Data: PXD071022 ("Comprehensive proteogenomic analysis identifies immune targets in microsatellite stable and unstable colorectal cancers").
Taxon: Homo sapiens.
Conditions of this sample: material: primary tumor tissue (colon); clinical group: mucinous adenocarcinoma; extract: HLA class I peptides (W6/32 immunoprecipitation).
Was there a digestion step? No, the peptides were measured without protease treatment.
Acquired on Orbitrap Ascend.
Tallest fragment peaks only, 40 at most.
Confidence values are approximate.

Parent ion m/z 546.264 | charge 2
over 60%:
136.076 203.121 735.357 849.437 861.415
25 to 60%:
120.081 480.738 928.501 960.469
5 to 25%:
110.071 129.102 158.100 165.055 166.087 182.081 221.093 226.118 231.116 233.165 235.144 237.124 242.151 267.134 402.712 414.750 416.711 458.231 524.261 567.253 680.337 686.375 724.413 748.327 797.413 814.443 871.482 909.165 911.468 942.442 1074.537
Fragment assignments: 182.08 = y1 +Y | 748.33 = y6 | 861.42 = y7 +L | 960.47 = y8 +V | 480.74 = y8^2 | 231.12 = b2 +MV | 203.12 = a2 | 110.07 = imm H | 136.08 = imm Y
Top candidate: MVLNSHDLY (confidence 99%)
Molecular formula: C48H74N12O15S
Explained intensity: 41%
Bond coverage: 4 of 8
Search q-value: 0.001
Taxon: Homo sapiens
Precursor neutral mass: 1090.513 Da